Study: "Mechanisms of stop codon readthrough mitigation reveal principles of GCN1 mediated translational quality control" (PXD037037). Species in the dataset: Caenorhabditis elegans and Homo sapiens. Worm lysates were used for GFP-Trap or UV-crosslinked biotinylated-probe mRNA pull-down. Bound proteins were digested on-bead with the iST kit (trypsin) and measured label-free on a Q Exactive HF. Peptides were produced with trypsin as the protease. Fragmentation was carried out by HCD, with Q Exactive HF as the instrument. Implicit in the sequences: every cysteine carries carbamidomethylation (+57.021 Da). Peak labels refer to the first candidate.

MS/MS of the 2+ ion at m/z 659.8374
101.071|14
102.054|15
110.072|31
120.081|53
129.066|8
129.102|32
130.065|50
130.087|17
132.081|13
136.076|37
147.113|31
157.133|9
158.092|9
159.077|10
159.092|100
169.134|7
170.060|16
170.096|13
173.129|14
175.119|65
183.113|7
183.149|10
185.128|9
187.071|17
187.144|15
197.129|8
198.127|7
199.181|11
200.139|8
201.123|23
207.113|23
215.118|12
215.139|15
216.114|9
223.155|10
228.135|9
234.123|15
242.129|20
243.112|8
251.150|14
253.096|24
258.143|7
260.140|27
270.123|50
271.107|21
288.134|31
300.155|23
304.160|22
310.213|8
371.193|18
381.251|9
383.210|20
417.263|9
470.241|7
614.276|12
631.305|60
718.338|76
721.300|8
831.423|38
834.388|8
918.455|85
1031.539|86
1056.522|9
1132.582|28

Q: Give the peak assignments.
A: y1 175.119 | y2 304.160 | y5 631.305 | y6 718.338 | y7 831.423 | y8 918.455 | y9 1031.539 | y10 1132.582 | b2 288.134 | y1-NH3 158.092 | y5-NH3 614.276 | b2-H2O 270.123 | b3-H2O 383.210 | b4-H2O 470.241 | a2 260.140 | internal LS-CO 173.129 | internal LS-H2O 183.113 | internal TL-CO 187.144 | internal TL-H2O 197.129 | internal LS 201.123 | internal TL 215.139 | immonium E 102.054 | immonium W 159.092

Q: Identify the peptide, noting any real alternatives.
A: WTLSLSPTEER [very high, 99%]